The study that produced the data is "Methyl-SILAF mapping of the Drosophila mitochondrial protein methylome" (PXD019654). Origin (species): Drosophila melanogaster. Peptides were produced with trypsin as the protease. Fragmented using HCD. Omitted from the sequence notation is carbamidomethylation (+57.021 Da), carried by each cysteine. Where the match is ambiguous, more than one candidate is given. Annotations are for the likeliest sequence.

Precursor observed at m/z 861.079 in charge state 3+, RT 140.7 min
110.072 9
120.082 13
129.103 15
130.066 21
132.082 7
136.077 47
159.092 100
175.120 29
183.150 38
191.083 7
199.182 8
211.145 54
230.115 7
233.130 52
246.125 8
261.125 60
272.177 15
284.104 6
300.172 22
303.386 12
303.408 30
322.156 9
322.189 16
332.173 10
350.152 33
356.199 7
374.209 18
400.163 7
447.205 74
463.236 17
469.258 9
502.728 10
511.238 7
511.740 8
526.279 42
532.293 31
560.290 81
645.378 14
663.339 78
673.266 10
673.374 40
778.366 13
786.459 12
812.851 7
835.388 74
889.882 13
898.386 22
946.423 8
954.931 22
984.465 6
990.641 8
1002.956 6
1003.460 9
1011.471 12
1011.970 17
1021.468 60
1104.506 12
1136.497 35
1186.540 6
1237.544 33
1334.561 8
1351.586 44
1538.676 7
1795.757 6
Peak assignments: 175.12 y1 +R, 322.19 y2 +F, 469.26 y3 +F, 526.28 y4 +G, 663.34 y5 +H, 332.17 y5++, 778.37 y6 +D, 835.39 y7 +G, 1021.47 y8 +W, 511.24 y8++, 1136.50 y9 +D, 1237.54 y10 +T, 1351.59 y11 +N, 812.85 y13++ +SW, 1795.76 y15 +GN, 898.39 y15++, 954.93 y16++ +I, 1011.47 y17++ +L, 1104.51 y18++ +W, 211.15 b2 +IP, 374.21 b3 +Y, 560.29 b4 +W, 673.37 b5 +L, 786.46 b6 +I, 1003.46 y8-H2O, 502.73 y8-NH3++, 1334.56 y11-NH3, 946.42 y16-NH3++, 1002.96 y17-NH3++, 356.20 b3-H2O, 183.15 a2, 532.29 a4, 645.38 a5, 233.13 int PY-CO, 261.13 int PY, 272.18 int WL-CO, 300.17 int WL, 322.16 int YW-CO, 350.15 int YW, 447.21 int PYW, 463.24 int YWL, 110.07 immonium H, 120.08 immonium F, 136.08 immonium Y, 159.09 immonium W, 511.74 y8++ isotope, 1011.97 y17++ isotope
Peptide: IPYWLIGNSWNTDWGDHGFFR
Est. probability: 99%
Formula: C124H161N31O31
Matched intensity: 88%
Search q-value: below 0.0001
Source protein: Cathepsin B, isoform A (CtsB, Q9VY87)